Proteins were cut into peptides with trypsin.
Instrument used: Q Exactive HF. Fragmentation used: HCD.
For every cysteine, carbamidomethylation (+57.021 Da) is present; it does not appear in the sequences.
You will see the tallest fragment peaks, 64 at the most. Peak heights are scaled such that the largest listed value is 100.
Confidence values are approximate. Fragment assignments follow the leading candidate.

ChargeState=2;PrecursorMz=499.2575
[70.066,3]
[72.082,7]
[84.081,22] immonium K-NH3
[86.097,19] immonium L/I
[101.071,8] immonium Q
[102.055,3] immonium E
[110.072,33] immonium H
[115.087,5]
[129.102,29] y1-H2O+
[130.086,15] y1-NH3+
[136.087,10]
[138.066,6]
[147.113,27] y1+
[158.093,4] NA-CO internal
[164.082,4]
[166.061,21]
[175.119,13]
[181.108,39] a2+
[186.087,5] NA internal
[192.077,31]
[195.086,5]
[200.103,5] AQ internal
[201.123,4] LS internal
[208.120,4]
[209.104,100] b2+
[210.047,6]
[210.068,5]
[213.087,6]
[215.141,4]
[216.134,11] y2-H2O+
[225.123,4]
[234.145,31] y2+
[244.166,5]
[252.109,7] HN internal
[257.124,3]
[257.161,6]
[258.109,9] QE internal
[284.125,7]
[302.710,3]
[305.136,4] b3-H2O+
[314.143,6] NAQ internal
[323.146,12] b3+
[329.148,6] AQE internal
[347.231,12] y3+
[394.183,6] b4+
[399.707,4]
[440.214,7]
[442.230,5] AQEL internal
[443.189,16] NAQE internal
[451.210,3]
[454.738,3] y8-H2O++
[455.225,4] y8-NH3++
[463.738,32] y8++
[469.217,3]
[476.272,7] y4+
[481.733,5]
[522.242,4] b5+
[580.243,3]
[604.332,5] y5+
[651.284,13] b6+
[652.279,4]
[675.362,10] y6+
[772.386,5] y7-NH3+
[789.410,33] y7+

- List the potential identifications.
  1. AHNAQELSK, probability 0.99

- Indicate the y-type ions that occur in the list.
  y1, y2, y3, y4, y5, y6, y7 and y8.